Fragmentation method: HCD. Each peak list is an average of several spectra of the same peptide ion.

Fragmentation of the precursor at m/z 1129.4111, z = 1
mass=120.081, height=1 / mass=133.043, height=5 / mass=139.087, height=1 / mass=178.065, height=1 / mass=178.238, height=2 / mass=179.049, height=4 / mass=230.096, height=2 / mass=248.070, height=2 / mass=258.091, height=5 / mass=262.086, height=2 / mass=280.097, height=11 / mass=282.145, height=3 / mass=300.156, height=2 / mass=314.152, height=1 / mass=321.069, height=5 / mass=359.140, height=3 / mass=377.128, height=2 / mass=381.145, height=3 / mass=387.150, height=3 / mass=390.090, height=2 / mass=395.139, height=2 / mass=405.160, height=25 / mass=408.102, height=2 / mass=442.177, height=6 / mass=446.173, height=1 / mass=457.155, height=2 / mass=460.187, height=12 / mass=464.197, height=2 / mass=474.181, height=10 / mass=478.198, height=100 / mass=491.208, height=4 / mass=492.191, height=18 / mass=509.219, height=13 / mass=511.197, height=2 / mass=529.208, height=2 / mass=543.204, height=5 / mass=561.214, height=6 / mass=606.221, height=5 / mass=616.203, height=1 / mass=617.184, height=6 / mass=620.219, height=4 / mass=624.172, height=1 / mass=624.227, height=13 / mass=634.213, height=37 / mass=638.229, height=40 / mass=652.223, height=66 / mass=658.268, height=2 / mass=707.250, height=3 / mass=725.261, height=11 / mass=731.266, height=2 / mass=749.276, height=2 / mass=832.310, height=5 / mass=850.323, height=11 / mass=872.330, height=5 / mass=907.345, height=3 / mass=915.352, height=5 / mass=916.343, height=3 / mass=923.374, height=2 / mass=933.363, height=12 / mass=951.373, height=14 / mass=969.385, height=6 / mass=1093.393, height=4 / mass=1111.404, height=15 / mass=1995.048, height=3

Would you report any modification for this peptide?
Yes, list carbamidomethylation on C1, carbamidomethylation on C5 and carbamidomethylation on C9.

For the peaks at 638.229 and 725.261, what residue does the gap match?
gap=87.032; residue=serine (S); residue mass=87.032

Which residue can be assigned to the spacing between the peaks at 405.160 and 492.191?
Delta = 87.031; match: serine (S) (residue mass 87.032).

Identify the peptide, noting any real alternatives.
* C[Carbamidomethyl]PFSC[Carbamidomethyl]PTTC[Carbamidomethyl]: almost certain, 99%

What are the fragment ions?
[(120.08, "immonium F"), (133.04, "a1"), (179.05, "y1"), (230.10, "a2"), (248.07, "int SC[Carbamidomethyl]"), (258.09, "b2"), (262.09, "y2-H2O"), (280.10, "y2"), (282.15, "int PTT-H2O"), (300.16, "int PTT"), (359.14, "int C[Carbamidomethyl]PT"), (377.13, "int FSC[Carbamidomethyl]-H2O"), (381.15, "y3"), (395.14, "int FSC[Carbamidomethyl]"), (405.16, "b3"), (446.17, "int SC[Carbamidomethyl]PT"), (460.19, "y4-H2O"), (464.20, "a4"), (474.18, "b4-H2O"), (478.20, "y4"), (492.19, "b4"), (620.22, "y5-H2O"), (624.23, "a5"), (634.21, "b5-H2O"), (638.23, "y5"), (652.22, "b5"), (707.25, "y6-H2O"), (725.26, "y6"), (731.27, "b6-H2O"), (749.28, "b6"), (832.31, "b7-H2O"), (850.32, "b7"), (872.33, "y7"), (923.37, "a8"), (933.36, "b8-H2O"), (951.37, "b8"), (969.39, "y8"), (1111.40, "parent-H2O")]

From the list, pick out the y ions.
y1, y2, y3, y4, y5, y6, y7 and y8.

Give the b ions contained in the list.
b2, b3, b4, b5, b6, b7 and b8.

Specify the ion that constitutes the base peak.
m/z 478.198 is identified as y4, representing the last 4 residues (PTTC), charge 1+.